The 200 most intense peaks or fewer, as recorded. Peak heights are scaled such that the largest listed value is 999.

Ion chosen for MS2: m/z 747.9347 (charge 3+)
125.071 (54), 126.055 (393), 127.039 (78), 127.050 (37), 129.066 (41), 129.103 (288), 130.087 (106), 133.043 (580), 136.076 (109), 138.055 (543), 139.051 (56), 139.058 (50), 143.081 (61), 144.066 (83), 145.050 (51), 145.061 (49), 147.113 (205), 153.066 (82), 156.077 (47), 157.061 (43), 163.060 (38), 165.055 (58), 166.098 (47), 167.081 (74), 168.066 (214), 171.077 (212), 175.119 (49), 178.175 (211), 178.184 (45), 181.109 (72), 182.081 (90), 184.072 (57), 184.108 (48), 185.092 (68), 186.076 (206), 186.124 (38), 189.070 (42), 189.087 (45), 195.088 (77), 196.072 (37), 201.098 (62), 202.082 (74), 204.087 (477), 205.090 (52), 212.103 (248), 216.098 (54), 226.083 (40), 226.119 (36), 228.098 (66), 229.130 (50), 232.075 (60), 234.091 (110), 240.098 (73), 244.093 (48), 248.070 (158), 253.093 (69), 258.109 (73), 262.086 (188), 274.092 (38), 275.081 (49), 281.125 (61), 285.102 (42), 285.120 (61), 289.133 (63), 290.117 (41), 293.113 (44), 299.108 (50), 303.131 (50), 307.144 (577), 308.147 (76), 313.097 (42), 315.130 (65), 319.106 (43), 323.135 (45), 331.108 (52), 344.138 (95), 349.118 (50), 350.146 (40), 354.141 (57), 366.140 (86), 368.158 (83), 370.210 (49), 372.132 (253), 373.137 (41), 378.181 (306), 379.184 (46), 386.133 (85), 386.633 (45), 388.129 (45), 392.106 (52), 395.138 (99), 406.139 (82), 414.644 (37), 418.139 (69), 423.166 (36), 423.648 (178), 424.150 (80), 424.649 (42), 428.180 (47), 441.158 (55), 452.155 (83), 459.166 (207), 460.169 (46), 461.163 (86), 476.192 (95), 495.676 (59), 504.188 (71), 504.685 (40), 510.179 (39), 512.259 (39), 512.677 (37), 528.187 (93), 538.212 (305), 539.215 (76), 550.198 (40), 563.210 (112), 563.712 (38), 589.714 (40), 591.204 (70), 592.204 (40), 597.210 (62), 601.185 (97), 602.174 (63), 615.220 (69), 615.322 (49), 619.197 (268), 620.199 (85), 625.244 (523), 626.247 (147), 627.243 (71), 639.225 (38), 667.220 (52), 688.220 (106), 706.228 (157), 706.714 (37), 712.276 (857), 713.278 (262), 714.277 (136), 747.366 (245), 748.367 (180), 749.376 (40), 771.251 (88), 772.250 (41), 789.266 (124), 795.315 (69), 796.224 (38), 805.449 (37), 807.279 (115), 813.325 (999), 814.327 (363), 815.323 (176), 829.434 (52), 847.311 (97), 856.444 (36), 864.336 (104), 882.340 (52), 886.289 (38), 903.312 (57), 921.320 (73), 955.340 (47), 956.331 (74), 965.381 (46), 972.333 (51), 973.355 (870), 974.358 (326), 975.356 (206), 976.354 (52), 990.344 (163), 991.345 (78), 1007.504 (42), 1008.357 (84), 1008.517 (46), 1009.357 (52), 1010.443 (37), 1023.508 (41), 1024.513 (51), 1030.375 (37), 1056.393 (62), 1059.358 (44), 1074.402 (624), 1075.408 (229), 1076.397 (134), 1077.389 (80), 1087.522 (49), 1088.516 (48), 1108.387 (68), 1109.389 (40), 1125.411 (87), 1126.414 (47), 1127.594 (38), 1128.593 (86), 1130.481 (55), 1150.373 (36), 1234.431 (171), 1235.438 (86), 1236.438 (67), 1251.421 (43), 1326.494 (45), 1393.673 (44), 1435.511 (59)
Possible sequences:
1. [+42.0106]-MDLSC[+57.0215]SC[+57.0215]ATGGSC[+57.0215]TC[+57.0215]ASSC[+57.0215]K (0.90)
Modifications: acetylation on the N-terminus, carbamidomethylation on C5, carbamidomethylation on C7, carbamidomethylation on C13, carbamidomethylation on C15 and carbamidomethylation on C19 | Molecular formula: C81H136N26O36S6 | Calculated monoisotopic mass: 2240.7935 Da | Protein: Putative metallothionein MT1DP (MT1DP, A1L3X4) | Location: 1-20 | Taxon: Homo sapiens | Observed mass: 2240.782 Da | Order not fixed by the main ion series: M1-G10, G11-S12, C15-S18
Annotation:
129.103 y1-H2O
130.087 y1-NH3
133.043 immonium C(cam)
147.113 y1
184.072 int. GGS-H2O
202.082 int. GGS
216.098 int. TGG
289.133 y2-H2O
290.117 y2-NH3
303.131 int. TGGS
307.144 y2
308.147 y2 isotope
319.106 int. SC[+57.0215]A
331.108 int. SC[+57.0215]T-H2O
349.118 int. SC[+57.0215]T
406.139 int. GSC[+57.0215]T
550.198 y10-H2O(2+)
712.276 y6
713.278 y6 isotope
714.277 y6 2nd isotope
795.315 y7-H2O
813.325 y7
814.327 y7 isotope
955.340 y8-H2O
956.331 y8-NH3
973.355 y8
974.358 y8 isotope
975.356 y8 2nd isotope
976.354 y8 3rd isotope
1125.411 b10
1126.414 b10 isotope

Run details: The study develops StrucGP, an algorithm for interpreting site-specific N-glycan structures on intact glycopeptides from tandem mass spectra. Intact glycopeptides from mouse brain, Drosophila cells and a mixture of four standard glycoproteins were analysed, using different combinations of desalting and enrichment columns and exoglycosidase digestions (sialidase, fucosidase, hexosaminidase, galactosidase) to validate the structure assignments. Sample details: organism: Mus musculus; material: brain; treatment: untreated; extract: MAX glycopeptide enrichment. The peptides come from proteins digested with trypsin. Run on Orbitrap Fusion Lumos, fragmented with HCD.